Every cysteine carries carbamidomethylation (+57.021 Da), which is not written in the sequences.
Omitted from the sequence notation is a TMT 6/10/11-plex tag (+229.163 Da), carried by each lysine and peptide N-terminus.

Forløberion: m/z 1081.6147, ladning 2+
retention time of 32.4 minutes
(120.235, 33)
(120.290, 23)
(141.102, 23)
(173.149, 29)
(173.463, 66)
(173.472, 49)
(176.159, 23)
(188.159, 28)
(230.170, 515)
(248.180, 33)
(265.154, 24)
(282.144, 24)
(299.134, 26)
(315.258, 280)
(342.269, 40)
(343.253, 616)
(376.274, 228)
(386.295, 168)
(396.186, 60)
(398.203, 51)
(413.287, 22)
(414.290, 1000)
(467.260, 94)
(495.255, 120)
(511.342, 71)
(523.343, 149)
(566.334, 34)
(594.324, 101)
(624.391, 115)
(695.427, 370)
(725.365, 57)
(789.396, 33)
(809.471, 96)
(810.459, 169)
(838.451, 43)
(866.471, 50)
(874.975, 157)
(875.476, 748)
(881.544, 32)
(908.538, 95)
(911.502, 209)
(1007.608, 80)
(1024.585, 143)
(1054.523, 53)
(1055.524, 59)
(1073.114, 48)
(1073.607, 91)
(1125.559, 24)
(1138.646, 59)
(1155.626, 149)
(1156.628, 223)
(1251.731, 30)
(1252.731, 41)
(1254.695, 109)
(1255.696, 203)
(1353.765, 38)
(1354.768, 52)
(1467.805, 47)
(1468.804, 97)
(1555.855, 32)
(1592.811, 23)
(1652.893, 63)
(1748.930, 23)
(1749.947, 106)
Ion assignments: y1 +K = 376.274 | y2 +F = 523.343 | y3 +T = 624.391 | y5 +DA = 810.459 | y6 +T = 911.502 | y7 +L = 1024.585 | y8 +M = 1155.626 | y9 +V = 1254.695 | y10 +V = 1353.765 | y14 = 1748.930 | y14^2 = 874.975 | b1 +L = 343.253 | b2 +A = 414.290 | b3 +P = 511.342 | b5 +PS = 695.427 | b6 +N = 809.471 | b7 +V = 908.538 | b8 +V = 1007.608 | b9 +M = 1138.646 | b10 +L = 1251.731 | b12 +TD = 1467.805 | a1 = 315.258 | a2 = 386.295 | int. PPS = 282.144 | int. PSN = 299.134 | int. PPSN = 396.186 | int. PSNV = 398.203 | int. PPSNV = 495.255 | int. PPSNVV = 594.324 | whole tag = 230.170 | b10 isotope = 1252.731 | y10 isotope = 1354.768
Assignment: LAPPSNVVMLTDATFK
ID confidence: 99%
Mods: only the fixed ones | Formula: C93[13C]8H166N20[15N]2O27S | Precursor error: -3.4 ppm | Intensity explained: 68% | Bonds covered: 14 of 15 | Organism: Chaetomium thermophilum | Observed mass: 2161.215 Da | Order not fixed by the main ion series: P4-S5

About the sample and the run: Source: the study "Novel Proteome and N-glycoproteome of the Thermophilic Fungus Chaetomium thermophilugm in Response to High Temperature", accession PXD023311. The material is from Thermochaetoides thermophila. Sample details: strain: CGMCC 3.17990; material: mycelium; medium: CCM medium; time: 3 days growth; temperature: 30, 50 and 55 °C mixed in one TMT set; fraction: 18. Digest: trypsin. Spectra were recorded on Q Exactive Plus using HCD fragmentation.